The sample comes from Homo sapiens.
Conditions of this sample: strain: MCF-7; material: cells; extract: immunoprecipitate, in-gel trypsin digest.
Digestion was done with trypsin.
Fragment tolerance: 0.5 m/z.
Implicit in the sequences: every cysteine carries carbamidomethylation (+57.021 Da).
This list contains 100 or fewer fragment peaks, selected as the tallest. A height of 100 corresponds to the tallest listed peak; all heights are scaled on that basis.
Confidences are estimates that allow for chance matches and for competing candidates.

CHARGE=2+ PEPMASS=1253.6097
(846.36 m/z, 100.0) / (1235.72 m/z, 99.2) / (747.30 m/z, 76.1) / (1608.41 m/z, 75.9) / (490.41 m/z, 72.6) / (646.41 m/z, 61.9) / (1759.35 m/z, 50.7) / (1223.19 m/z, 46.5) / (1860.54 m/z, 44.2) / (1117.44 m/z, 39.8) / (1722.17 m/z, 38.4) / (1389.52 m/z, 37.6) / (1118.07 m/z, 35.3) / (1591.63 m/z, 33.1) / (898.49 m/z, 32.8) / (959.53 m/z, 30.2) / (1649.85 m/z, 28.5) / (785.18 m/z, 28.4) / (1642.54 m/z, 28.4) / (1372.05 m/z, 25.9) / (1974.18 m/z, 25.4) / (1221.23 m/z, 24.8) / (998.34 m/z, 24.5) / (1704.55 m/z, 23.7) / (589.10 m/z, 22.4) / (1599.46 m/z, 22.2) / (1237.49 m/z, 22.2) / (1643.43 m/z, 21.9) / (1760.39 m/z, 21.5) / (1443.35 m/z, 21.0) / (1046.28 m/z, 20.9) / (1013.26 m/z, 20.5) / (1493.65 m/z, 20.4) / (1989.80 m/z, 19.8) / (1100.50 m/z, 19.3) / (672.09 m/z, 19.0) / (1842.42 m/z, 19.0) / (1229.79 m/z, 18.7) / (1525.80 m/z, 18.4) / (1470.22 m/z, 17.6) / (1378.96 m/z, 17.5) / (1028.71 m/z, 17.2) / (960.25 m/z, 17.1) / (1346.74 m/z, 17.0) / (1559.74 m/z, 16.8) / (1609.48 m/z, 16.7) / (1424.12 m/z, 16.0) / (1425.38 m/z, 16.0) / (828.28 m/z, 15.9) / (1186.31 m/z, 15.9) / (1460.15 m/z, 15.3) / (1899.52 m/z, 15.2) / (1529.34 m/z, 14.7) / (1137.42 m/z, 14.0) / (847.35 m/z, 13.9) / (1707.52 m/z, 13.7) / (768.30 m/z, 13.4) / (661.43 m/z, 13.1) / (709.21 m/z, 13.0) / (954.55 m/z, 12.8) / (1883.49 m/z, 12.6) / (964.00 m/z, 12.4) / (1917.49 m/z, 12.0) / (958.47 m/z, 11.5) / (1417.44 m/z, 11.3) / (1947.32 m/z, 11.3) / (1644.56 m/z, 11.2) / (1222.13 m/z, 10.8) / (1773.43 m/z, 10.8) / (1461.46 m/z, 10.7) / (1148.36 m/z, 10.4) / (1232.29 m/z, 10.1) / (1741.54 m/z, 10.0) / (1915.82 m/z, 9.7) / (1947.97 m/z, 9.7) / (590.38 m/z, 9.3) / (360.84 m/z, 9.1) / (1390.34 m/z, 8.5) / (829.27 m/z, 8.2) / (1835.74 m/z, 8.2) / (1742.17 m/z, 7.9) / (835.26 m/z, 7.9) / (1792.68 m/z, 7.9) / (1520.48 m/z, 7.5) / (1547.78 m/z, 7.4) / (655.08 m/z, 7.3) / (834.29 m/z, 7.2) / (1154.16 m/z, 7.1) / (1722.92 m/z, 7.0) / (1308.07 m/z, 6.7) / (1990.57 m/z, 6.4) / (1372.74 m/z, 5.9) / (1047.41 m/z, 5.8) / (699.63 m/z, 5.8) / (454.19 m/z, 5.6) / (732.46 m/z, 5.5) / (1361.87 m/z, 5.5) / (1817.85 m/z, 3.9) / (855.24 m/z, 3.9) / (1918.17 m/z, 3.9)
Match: none found
Precursor neutral mass: 2505.205 Da